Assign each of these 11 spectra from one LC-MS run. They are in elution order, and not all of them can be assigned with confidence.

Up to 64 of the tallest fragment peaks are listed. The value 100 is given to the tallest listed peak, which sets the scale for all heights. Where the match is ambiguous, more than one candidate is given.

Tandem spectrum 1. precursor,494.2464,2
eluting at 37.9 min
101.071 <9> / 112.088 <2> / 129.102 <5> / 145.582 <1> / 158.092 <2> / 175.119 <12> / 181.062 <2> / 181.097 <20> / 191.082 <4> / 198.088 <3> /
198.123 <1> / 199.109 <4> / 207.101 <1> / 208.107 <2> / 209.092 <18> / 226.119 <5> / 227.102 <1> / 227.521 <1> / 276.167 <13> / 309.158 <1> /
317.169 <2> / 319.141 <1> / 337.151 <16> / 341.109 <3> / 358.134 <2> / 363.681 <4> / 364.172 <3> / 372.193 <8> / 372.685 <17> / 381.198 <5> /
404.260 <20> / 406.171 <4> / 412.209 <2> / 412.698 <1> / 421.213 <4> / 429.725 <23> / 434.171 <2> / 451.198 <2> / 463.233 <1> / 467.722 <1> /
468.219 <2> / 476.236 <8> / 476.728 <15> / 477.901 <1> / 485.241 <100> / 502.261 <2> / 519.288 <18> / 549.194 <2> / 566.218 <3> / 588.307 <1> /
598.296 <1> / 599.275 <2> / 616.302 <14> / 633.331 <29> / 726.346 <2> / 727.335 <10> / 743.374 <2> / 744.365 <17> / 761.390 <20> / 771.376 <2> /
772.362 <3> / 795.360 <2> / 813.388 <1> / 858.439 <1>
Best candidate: EPQNDKTR (0.99)
Chemical formula: C39H66N14O16
Precursor error: +0.1 ppm
Ions assigned: 101.071 [immonium Q] | 112.088 [immonium R-NH3] | 158.092 [y1-NH3] | 175.119 [y1] | 198.123 [int(PQ-CO)] | 199.109 [a2] | 209.092 [b2-H2O] | 226.119 [int(PQ)] | 227.102 [b2] | 276.167 [y2] | 317.169 [y5 2+] | 337.151 [b3-H2O] | 358.134 [int(QND)] | 372.193 [y6-H2O 2+] | 372.685 [y6-NH3 2+] | 381.198 [y6 2+] | 404.260 [y3] | 421.213 [y7-NH3 2+] | 429.725 [y7 2+] | 451.198 [b4-H2O] | 485.241 [parent-H2O 2+] | 502.261 [y4-NH3] | 519.288 [y4] | 566.218 [b5-H2O] | 616.302 [y5-NH3] | 633.331 [y5] | 743.374 [y6-H2O] | 744.365 [y6-NH3] | 761.390 [y6] | 795.360 [b7-H2O] | 858.439 [y7]

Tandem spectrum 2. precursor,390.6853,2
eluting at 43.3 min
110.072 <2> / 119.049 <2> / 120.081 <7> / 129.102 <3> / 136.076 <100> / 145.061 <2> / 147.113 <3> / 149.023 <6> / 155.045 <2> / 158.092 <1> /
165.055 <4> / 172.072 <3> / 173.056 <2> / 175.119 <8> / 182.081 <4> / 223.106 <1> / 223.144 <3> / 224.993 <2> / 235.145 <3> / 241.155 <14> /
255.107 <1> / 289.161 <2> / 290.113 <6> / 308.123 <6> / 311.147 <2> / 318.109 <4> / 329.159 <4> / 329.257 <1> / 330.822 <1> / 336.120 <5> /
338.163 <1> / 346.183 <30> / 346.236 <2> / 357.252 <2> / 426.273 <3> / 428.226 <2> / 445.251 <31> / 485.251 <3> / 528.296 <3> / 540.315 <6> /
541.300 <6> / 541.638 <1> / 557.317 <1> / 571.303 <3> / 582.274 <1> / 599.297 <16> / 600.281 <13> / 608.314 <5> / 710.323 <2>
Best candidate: DYGVGNR (0.50); else DGYVGNR (0.40)
These differ by one swap of neighbours.
Ions assigned, assuming the first: 136.076 [immonium Y] | 158.092 [y1-NH3] | 172.072 [int(GN)] | 175.119 [y1] | 289.161 [y2] | 308.123 [a3] | 318.109 [b3-H2O] | 329.159 [y3-NH3] | 336.120 [b3] | 346.183 [y3] | 428.226 [y4-NH3] | 445.251 [y4] | 485.251 [y5-NH3]

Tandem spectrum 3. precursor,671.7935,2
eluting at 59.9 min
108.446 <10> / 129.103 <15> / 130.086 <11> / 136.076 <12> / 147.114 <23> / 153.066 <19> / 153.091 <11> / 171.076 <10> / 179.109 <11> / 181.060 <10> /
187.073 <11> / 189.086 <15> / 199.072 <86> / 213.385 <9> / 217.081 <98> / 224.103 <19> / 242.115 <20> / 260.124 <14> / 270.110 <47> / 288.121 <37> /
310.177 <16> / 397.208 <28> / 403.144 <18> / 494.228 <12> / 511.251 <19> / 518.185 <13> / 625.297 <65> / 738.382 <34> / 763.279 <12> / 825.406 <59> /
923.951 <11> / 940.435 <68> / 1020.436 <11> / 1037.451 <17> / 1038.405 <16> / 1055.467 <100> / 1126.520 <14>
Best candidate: [+27.9949]-STADDSLNNSYK (0.90)
Chemical formula: C54H83N15O25
Precursor error: +3.0 ppm
Ions assigned: 129.103 [y1-H2O] | 130.086 [y1-NH3] | 136.076 [immonium Y] | 147.114 [y1] | 187.073 [int(AD)] | 189.086 [a2] | 199.072 [b2-H2O] | 217.081 [b2] | 260.124 [a3] | 270.110 [b3-H2O] | 288.121 [b3] | 310.177 [y2] | 397.208 [y3] | 403.144 [b4] | 494.228 [y4-NH3] | 511.251 [y4] | 625.297 [y5] | 738.382 [y6] | 825.406 [y7] | 940.435 [y8] | 1037.451 [y9-H2O] | 1055.467 [y9] | 1126.520 [y10]

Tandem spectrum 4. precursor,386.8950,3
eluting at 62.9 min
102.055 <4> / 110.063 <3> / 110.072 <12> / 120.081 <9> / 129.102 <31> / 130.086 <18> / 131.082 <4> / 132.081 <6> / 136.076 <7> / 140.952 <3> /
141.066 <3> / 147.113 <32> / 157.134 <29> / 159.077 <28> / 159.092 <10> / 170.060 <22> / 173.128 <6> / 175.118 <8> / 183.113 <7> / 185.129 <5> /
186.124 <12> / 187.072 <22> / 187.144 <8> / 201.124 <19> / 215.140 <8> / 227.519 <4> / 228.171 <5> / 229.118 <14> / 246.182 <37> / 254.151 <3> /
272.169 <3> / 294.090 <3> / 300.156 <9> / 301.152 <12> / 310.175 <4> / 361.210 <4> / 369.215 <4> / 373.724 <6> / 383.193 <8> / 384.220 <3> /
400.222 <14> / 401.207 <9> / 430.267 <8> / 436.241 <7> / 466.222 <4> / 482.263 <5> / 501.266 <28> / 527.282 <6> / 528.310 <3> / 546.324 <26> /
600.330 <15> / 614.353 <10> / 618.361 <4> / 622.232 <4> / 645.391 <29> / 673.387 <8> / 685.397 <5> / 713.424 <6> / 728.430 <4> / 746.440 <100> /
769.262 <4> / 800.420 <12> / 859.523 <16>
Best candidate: IDAITVK[+57.0215]DVK (0.70)
Ions assigned: 129.102 [y1-H2O] | 130.086 [y1-NH3] | 147.113 [y1] | 157.134 [int(AI-CO)] | 159.077 [int(DA-CO)] | 185.129 [int(AI)] | 187.072 [int(DA)] | 187.144 [int(IT-CO)] | 201.124 [a2] | 215.140 [int(IT)] | 228.171 [y2-H2O] | 229.118 [b2] | 246.182 [y2] | 300.156 [b3] | 301.152 [int(K[+57.0215]D)] | 361.210 [y3] | 373.724 [y6 2+] | 400.222 [int(VK[+57.0215]D)] | 430.267 [y7 2+] | 501.266 [int(TVK[+57.0215]D)] | 528.310 [y4-H2O] | 546.324 [y4] | 645.391 [y5] | 728.430 [y6-H2O] | 746.440 [y6] | 859.523 [y7]

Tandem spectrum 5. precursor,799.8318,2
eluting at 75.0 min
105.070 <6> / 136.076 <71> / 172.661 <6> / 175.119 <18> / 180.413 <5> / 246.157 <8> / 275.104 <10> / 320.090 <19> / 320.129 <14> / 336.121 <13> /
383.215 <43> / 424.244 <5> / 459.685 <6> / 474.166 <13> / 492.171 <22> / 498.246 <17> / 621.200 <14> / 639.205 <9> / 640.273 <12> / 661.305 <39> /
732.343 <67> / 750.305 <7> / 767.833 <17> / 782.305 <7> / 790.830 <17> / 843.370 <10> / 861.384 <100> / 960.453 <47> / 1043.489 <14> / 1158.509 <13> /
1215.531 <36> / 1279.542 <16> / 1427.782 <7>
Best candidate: [+27.9949]-QYGDM[+15.9949]VEAYDHAR (0.90)
Chemical formula: C67H95N19O25S
Precursor error: +1.5 ppm
Ions assigned: 136.076 [immonium Y] | 175.119 [y1] | 246.157 [y2] | 320.090 [int(GDM[+15.9949])] | 320.129 [b2] | 336.121 [int(YGD)] | 383.215 [y3] | 474.166 [b4-H2O] | 492.171 [b4] | 498.246 [y4] | 621.200 [b5-H2O] | 639.205 [b5] | 640.273 [y11 2+] | 661.305 [y5] | 732.343 [y6] | 767.833 [parent-CH4SO 2+] | 790.830 [parent-H2O 2+] | 843.370 [y7-H2O] | 861.384 [y7] | 960.453 [y8] | 1043.489 [y9-CH4SO] | 1215.531 [y11-CH4SO] | 1279.542 [y11]

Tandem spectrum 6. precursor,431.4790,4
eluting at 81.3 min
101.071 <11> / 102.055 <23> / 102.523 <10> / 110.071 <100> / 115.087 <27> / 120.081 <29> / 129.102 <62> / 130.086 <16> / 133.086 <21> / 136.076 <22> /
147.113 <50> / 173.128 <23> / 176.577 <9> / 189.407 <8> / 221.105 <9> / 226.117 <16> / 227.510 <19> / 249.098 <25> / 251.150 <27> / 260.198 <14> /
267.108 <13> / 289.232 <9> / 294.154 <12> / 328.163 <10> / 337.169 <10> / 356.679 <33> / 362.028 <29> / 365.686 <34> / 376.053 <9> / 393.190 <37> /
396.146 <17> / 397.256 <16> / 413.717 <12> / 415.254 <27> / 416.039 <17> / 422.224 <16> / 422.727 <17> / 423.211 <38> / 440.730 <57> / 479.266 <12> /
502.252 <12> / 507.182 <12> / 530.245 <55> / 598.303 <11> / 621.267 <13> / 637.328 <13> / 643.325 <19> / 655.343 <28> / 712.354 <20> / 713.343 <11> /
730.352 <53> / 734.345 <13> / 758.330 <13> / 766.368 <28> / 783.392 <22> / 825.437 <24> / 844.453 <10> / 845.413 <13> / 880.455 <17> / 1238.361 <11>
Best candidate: [+27.9949]-NLHHLSLPQEEHLK (0.90)
Chemical formula: C76H119N23O23
Precursor error: +1.1 ppm
Ions assigned: 101.071 [immonium Q] | 102.055 [immonium E] | 110.071 [immonium H] | 129.102 [y1-H2O] | 130.086 [y1-NH3] | 147.113 [y1] | 226.117 [int(PQ)] | 249.098 [int(EH-H2O)] | 251.150 [int(LH)] | 260.198 [y2] | 267.108 [int(EH)] | 294.154 [y7 3+] | 356.679 [b6-H2O 2+] | 365.686 [b6 2+] | 393.190 [b3] | 397.256 [y3] | 413.717 [b7-NH3 2+] | 422.224 [b7 2+] | 422.727 [b7 2+ iso1] | 440.730 [y7 2+] | 502.252 [a4] | 530.245 [b4] | 621.267 [int(PQEEH)] | 637.328 [y5-H2O] | 643.325 [b5] | 655.343 [y5] | 712.354 [b6-H2O] | 713.343 [b6-NH3] | 730.352 [b6] | 734.345 [int(PQEEHL)] | 766.368 [y6-NH3] | 783.392 [y6] | 825.437 [b7-H2O] | 880.455 [y7]

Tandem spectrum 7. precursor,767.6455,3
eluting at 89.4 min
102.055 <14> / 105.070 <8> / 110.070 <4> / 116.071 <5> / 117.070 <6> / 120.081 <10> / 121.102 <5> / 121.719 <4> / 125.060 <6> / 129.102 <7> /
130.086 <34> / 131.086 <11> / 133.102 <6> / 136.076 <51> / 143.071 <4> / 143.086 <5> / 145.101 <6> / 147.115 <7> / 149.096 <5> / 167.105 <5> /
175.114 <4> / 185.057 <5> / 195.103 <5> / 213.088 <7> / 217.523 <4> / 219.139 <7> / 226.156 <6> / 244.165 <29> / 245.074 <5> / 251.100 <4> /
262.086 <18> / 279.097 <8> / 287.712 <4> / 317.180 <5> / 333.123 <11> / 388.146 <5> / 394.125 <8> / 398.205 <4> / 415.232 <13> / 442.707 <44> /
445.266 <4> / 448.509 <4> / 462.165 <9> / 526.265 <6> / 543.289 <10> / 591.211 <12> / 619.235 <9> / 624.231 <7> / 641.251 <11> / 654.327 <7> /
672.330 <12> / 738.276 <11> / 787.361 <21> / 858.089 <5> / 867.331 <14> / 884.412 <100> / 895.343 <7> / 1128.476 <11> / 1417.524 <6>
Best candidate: no peptide assigned

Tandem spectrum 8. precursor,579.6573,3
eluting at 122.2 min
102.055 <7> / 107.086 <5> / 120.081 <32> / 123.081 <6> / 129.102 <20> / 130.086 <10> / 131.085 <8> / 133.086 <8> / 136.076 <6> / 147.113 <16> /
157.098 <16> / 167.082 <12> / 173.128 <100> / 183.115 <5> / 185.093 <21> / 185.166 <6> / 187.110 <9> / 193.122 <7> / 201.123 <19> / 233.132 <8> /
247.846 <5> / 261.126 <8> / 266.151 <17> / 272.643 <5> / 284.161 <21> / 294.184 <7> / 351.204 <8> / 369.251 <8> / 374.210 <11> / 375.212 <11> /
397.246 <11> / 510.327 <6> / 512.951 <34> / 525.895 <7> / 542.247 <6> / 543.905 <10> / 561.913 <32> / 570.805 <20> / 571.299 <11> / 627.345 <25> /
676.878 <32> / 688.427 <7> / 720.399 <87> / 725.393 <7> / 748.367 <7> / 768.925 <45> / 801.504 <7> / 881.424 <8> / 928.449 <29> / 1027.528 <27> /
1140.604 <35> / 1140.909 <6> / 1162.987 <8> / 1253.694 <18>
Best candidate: SLPSVLLVYREEGFK (0.99)
Chemical formula: C81H129N19O23
Precursor error: -0.5 ppm
Ions assigned: 102.055 [immonium E] | 120.081 [immonium F] | 129.102 [y1-H2O] | 130.086 [y1-NH3] | 136.076 [immonium Y] | 147.113 [y1] | 157.098 [int(PS-CO)] | 167.082 [int(PS-H2O)] | 173.128 [a2] | 183.115 [b2-H2O] | 185.093 [int(PS)] | 187.110 [int(SV)] | 201.123 [b2] | 266.151 [int(PSV-H2O)] | 284.161 [int(PSV)] | 294.184 [y2] | 351.204 [y3] | 397.246 [int(LPSV)] | 510.327 [int(PSVLL)] | 512.951 [y13 3+] | 570.805 [y9 2+] | 627.345 [y10 2+] | 676.878 [y11 2+] | 720.399 [y12 2+] | 748.367 [y6-NH3] | 768.925 [y13 2+] | 928.449 [y7] | 1027.528 [y8] | 1140.604 [y9] | 1253.694 [y10]

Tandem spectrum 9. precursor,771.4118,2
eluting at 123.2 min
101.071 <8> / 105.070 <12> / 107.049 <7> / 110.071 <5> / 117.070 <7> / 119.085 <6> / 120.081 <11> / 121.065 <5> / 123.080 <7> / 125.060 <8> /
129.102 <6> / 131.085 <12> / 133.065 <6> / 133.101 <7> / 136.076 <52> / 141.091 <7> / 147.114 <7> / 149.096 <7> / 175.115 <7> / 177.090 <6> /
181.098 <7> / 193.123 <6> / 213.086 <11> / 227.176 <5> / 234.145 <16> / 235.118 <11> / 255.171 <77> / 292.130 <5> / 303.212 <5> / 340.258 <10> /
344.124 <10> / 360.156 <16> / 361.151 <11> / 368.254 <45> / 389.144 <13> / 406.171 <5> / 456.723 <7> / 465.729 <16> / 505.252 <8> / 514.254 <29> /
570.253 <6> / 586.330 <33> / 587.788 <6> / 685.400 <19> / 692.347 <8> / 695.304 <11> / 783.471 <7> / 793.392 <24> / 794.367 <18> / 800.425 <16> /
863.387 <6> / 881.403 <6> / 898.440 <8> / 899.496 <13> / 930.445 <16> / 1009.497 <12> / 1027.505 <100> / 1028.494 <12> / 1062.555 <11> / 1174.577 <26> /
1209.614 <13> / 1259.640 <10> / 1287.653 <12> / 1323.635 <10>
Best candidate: [+27.9949]-IILFPHTTEEVSK (0.85)
Chemical formula: C71H112N16O22
Precursor error: -3.0 ppm
Ions assigned: 110.071 [immonium H] | 120.081 [immonium F] | 129.102 [y1-H2O] | 147.114 [y1] | 227.176 [a2] | 234.145 [y2] | 235.118 [int(PH)] | 255.171 [b2] | 340.258 [a3] | 368.254 [b3] | 456.723 [y8-H2O 2+] | 465.729 [y8 2+] | 505.252 [y9-H2O 2+] | 514.254 [y9 2+] | 587.788 [y10 2+] | 692.347 [y6] | 793.392 [y7] | 930.445 [y8] | 1009.497 [y9-H2O] | 1027.505 [y9] | 1062.555 [b9-H2O] | 1174.577 [y10] | 1209.614 [b10] | 1287.653 [y11]

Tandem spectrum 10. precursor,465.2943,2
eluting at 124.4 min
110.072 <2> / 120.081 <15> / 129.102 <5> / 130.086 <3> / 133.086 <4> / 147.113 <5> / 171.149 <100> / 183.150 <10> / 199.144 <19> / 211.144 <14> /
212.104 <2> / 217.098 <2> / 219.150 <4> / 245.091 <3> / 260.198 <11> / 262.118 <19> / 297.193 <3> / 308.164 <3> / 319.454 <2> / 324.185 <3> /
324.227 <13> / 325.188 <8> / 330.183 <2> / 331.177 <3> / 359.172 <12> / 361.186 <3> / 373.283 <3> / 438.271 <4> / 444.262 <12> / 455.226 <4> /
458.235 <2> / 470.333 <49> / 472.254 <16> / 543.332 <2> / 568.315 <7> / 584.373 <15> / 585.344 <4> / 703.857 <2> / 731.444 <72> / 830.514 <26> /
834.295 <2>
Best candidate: VVFNPLLK (0.99)
Chemical formula: C46H76N10O10
Precursor error: -0.6 ppm
Ions assigned: 120.081 [immonium F] | 129.102 [y1-H2O] | 130.086 [y1-NH3] | 147.113 [y1] | 171.149 [a2] | 183.150 [int(PL-CO)] | 199.144 [b2] | 211.144 [int(PL)] | 212.104 [int(NP)] | 260.198 [y2] | 262.118 [int(FN)] | 324.227 [int(PLL)] | 325.188 [int(NPL)] | 359.172 [int(FNP)] | 361.186 [int(VFN)] | 373.283 [y3] | 438.271 [int(NPLL)] | 470.333 [y4] | 472.254 [int(FNPL)] | 584.373 [y5] | 731.444 [y6] | 830.514 [y7]

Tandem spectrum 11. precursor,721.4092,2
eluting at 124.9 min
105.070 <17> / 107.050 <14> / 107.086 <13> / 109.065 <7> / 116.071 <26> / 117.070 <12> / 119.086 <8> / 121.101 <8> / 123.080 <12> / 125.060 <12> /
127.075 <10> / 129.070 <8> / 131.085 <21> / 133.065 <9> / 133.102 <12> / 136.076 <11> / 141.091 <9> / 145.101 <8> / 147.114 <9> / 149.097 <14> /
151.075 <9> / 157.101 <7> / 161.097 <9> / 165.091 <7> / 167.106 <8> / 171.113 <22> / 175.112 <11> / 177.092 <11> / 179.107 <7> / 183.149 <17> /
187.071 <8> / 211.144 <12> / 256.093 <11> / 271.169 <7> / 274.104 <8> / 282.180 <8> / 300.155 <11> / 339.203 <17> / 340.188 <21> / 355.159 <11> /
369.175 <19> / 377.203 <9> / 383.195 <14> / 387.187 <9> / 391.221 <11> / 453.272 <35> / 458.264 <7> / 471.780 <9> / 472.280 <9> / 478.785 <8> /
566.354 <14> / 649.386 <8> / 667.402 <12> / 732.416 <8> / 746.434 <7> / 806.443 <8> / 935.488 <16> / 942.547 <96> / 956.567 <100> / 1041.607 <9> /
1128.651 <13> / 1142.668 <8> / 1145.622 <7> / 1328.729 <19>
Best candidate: IGESVPLE[+14.0157]LITEK (0.60); else IGESVPLELITE[+14.0157]K (0.20)
Same sequence; the site is what is uncertain.
Ions assigned, assuming the first: 147.114 [y1] | 171.113 [b2] | 256.093 [int(GES-H2O)] | 274.104 [int(GES)] | 300.155 [b3] | 369.175 [b4-H2O] | 377.203 [y3] | 387.187 [b4] | 453.272 [int(VPLE[+14.0157])] | 472.280 [y4-H2O] | 478.785 [y8 2+] | 746.434 [y6] | 956.567 [y8] | 1142.668 [y10] | 1328.729 [y12]

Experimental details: The sample under study is from Saccharomyces cerevisiae. Digestion: trypsin. The spectra were recorded on Orbitrap Exploris 480.